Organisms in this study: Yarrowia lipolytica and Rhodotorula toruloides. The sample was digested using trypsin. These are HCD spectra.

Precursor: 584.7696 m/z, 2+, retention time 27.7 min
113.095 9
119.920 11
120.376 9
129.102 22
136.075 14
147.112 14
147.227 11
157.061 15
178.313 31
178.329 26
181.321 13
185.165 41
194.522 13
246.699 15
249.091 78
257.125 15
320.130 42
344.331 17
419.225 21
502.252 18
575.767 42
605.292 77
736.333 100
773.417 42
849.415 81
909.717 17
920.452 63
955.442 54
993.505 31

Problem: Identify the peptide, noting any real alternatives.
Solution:
#1 M(+15.99)TALMGESGAGK (99%)

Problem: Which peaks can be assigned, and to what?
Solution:
| m/z | ion |
|---|---|
| 129.102 | y1-H2O+ |
| 147.112 | y1+ |
| 249.091 | b2+ |
| 320.130 | b3+ |
| 419.225 | y5+ |
| 502.252 | y11-H2O++ |
| 575.767 | parent-H2O++ |
| 605.292 | y7+ |
| 736.333 | y8+ |
| 849.415 | y9+ |
| 920.452 | y10+ |

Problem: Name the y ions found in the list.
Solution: y1, y5, y7, y8, y9 and y10.

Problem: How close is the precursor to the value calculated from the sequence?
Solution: The mass error is -1.5 ppm, as the calculated m/z is 584.7705.